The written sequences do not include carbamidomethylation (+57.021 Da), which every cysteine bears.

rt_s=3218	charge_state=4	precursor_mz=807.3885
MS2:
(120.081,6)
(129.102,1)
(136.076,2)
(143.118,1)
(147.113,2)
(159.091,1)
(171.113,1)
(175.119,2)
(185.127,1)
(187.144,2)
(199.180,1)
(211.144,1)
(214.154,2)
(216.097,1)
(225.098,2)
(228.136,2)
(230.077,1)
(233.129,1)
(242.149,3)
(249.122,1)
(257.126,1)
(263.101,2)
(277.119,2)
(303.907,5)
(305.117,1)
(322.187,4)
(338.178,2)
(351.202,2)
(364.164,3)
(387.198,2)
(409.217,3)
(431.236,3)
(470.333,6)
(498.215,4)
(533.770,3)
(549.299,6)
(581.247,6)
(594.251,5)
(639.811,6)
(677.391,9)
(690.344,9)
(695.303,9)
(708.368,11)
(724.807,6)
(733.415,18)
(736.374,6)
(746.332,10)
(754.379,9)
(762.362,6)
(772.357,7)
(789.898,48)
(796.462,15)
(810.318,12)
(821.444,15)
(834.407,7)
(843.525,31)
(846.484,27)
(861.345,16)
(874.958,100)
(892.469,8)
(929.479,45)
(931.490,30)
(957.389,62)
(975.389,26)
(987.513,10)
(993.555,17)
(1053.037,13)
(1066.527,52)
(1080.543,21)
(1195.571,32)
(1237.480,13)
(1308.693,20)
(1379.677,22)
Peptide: HSICTFDNFDQLGLAQALEHHDLLEFR
Chance of being right: 0.99
Mods: only the fixed ones | Formula: C143H212N40O44S | Calculated mass: 3225.5302 Da | Intensity explained: 64% | Bonds covered: 19 of 26 | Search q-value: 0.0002 | Observed mass: 3225.525 Da
Explained peaks:
mz,ion
175.119,y(1)
322.187,y(2)
677.391,y(5)
929.479,y(7)
1066.527,y(8)
533.770,y(8)++
1195.571,y(9)
690.344,y(11)++
754.379,y(12)++
789.898,y(13)++
874.958,y(15)++
931.490,y(16)++
1053.037,y(18)++
225.098,b(2)
338.178,b(3)
498.215,b(4)
746.332,b(6)
861.345,b(7)
975.389,b(8)
1237.480,b(10)
581.247,b(5)-H2O
957.389,b(8)-H2O
1379.677,b(24)-H2O++
143.118,int LG-CO
171.113,int LG
185.127,int LA
214.154,int QL-CO
230.077,int DN
242.149,int QL
249.122,int TF
263.101,int FD
120.081,Imm-F

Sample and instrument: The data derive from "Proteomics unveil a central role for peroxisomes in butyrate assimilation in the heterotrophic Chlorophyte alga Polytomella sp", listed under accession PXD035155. The origin of the sample is Polytomella sp. SAG 198.80. Proteins were cut into peptides with trypsin. Source instrument: Q Exactive HF.